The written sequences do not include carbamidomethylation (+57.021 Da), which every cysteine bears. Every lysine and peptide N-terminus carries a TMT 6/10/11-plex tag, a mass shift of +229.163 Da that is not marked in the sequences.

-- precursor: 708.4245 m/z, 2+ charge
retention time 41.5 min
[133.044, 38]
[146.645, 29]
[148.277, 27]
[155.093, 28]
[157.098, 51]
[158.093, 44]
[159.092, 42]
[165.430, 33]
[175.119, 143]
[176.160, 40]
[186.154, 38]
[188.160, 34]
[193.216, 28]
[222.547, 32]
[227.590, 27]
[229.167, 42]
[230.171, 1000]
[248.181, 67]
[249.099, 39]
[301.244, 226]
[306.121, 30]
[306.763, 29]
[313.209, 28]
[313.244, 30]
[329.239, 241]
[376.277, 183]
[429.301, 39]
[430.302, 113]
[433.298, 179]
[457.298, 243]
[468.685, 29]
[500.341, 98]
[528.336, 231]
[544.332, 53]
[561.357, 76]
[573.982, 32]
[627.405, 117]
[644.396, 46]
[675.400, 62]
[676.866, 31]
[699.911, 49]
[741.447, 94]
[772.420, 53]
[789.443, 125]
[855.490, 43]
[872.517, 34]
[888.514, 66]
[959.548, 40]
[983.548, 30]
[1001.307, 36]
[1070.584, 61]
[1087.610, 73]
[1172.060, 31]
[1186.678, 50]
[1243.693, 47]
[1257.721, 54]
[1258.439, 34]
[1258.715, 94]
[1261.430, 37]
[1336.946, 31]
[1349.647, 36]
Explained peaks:
376.277 y1 +K
433.298 y2 +G
561.357 y3 +Q
675.400 y4 +N
789.443 y5 +N
888.514 y6 +V
959.548 y7 +A
1087.610 y8 +Q
329.239 b1 +V
457.298 b2 +Q
528.336 b3 +A
627.405 b4 +V
741.447 b5 +N
855.490 b6 +N
983.548 b7 +Q
544.332 y3-17
772.420 y5-17
1070.584 y8-17
301.244 a1
429.301 a2
500.341 a3
699.911 parent-17^2
230.171 cleaved tag
Peptide call: VQAVNNQGK (high, 99%)
PTMs: only the fixed ones; Formula: C55[13C]8H108N16[15N]2O18; Calculated mass: 1414.8298 Da; Mass error: +3.3 ppm; Backbone bonds with an ion: 8 of 8; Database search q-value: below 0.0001; Species: Mus musculus; Order taken from the database: none

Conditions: Species of origin: Mus musculus. Sample details: material: spinal cord, Triton X-100 insoluble fraction; extract: 0.5% Triton X-100 insoluble fraction. The protease here was trypsin. The instrument was Orbitrap Fusion Lumos.